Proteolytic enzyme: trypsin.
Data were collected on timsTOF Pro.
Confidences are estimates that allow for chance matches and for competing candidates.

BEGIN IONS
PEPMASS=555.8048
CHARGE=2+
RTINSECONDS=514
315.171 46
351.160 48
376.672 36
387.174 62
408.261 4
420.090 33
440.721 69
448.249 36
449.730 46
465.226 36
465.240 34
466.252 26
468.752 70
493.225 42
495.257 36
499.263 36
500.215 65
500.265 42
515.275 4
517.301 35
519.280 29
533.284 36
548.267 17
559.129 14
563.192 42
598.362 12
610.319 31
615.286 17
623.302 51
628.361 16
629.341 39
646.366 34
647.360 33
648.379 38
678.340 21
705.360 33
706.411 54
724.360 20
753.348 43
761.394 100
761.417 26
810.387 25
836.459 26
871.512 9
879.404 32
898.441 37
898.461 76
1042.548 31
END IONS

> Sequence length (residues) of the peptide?
A total of 9 residues.

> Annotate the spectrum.
ion	m/z
y4+	533.284
y5+	646.366
y6+	761.394
y7+	898.461
y7++	449.730
y8++	499.263
b4+	465.240
b6+	706.411
y4-H2O+	515.275
y5-H2O+	628.361
y5-NH3+	629.341
y5-NH3++	315.171
y7-H2O++	440.721
internal-IKEE	500.265

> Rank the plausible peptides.
LVHDIKEEK, near certain, 99%

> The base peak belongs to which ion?
m/z 761.394 = y6+; the last 6 residues (DIKEEK), charge 1+.